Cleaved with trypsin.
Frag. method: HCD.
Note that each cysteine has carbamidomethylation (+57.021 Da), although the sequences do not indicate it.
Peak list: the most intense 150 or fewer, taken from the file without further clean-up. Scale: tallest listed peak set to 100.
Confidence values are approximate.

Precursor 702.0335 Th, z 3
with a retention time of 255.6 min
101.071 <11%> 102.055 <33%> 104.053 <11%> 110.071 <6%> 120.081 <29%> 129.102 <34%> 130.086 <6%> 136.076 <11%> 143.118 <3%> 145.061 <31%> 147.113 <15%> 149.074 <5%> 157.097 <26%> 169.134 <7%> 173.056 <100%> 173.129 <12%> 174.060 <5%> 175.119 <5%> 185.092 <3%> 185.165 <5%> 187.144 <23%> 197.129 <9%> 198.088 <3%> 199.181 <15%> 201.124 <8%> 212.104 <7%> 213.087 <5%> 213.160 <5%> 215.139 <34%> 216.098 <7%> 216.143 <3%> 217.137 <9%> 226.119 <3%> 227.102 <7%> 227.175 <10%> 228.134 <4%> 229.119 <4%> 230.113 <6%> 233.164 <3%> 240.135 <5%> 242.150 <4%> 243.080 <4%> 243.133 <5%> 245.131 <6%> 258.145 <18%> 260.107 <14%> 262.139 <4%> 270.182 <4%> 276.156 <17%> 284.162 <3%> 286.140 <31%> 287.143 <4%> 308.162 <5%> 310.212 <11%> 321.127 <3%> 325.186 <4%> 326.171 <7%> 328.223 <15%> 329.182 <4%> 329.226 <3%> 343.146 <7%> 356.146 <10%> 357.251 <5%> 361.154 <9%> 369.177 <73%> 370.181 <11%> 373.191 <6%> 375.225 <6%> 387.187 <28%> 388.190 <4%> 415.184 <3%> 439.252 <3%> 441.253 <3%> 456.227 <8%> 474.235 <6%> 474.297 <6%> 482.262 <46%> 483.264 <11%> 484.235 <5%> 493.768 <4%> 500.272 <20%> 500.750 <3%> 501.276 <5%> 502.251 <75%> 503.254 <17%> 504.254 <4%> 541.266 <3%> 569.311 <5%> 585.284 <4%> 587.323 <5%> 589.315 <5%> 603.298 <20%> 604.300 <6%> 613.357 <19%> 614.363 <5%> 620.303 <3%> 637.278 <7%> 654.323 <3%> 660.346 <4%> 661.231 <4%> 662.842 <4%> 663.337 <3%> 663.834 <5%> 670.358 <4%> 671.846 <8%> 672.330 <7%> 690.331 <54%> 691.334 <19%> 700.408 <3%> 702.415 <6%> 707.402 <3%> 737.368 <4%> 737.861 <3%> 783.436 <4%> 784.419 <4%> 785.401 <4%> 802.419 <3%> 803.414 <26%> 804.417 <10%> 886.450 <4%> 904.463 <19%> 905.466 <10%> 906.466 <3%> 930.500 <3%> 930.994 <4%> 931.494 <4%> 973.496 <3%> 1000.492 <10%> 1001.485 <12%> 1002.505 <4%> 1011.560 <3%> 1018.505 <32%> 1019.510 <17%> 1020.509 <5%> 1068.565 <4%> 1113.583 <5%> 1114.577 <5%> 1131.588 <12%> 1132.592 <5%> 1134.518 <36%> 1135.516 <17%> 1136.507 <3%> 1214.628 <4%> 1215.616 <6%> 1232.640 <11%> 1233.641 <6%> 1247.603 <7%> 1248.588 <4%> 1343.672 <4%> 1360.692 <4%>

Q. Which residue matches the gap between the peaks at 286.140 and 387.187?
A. With a residue mass of 101.048, threonine (T) matches the gap of 101.047.

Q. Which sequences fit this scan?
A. [+43.0058]-EITLLMQTLNTLSTPEEK (confidence 99%)

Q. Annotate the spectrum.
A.
147.113: y1
276.156: y2
502.251: y4
603.298: y5
690.331: y6
803.414: y7
904.463: y8
1018.505: y9
1131.588: y10
1232.640: y11
1360.692: y12
173.056: b1
286.140: b2
387.187: b3
500.272: b4
613.357: b5
973.496: b8
129.102: y1-18
130.086: y1-17
484.235: y4-18
585.284: y5-18
785.401: y7-18
886.450: y8-18
1000.492: y9-18
1001.485: y9-17
500.750: y9-18(2+)
1113.583: y10-18
1214.628: y11-18
1215.616: y11-17
1343.672: y12-17
671.846: y12-18(2+)
737.368: y13-18(2+)
737.861: y13-17(2+)
369.177: b3-18
482.262: b4-18
145.061: a1
258.145: a2
173.129: int. LS-28
187.144: int. IT-28
197.129: int. IT-18
198.088: int. NT-18
199.181: int. LL-28
201.124: int. LS
212.104: int. QT-18
215.139: int. IT
216.098: int. NT
217.137: int. LM-28
227.102: int. PE
227.175: int. LL
228.134: int. LN
230.113: int. QT
245.131: int. LM
260.107: int. MQ
310.212: int. ITL-18
328.223: int. ITL
329.182: int. TLN
343.146: int. MQT-18
356.146: int. PEE
361.154: int. MQT
373.191: int. LMQ
415.184: int. STPE
474.235: int. LMQT
101.071: imm. Q
102.055: imm. E
104.053: imm. M
174.060: b1 M+1
216.143: int. IT M+1
287.143: b2 M+1
329.226: int. ITL M+1
370.181: b3-18 M+1
388.190: b3 M+1
483.264: b4-18 M+1
501.276: b4 M+1
503.254: y4 M+1
504.254: y4 M+2
604.300: y5 M+1
614.363: b5 M+1
691.334: y6 M+1
804.417: y7 M+1
905.466: y8 M+1
906.466: y8 M+2
1019.510: y9 M+1
1020.509: y9 M+2
1114.577: y10-18 M+1
1132.592: y10 M+1
1233.641: y11 M+1

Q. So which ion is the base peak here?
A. The m/z 173.056 peak is b1, meaning the first residue (E), charge 1+.

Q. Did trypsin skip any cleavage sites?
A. It has none.